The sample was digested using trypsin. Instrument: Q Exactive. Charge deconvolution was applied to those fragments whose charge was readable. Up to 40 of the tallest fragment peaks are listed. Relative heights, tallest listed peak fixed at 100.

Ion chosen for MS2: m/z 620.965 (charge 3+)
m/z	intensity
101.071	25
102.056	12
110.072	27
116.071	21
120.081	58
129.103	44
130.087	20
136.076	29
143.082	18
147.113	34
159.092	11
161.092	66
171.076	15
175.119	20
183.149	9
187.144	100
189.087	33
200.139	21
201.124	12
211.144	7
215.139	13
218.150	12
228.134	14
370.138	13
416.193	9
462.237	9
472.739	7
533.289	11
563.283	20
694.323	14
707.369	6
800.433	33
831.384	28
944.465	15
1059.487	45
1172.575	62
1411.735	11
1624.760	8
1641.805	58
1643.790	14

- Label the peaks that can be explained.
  {"y_1 +K": 147.11, "y_3 +WE": 462.24, "y_4 +T": 563.28, "y_5 +M": 694.32, "y_6 +H": 831.38, "y_6 2+": 416.19, "y_7 +I": 944.47, "y_7 2+": 472.74, "y_8 +D": 1059.49, "y_9 +I": 1172.58, "b_2 +TS": 189.09, "y_1-H2O": 129.10, "y_1-NH3": 130.09, "b_2-H2O": 171.08, "a_2": 161.09, "internal NI-CO": 200.14, "internal NI": 228.13, "immonium E": 102.06, "immonium H": 110.07, "immonium W": 159.09}

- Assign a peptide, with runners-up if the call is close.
  TSDGTNIIDIHMTWEK - near certain, 99%

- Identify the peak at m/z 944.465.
  You are looking at y_7 at m/z 944.465, which corresponds to the last 7 residues (IHMTWEK), charge 1+.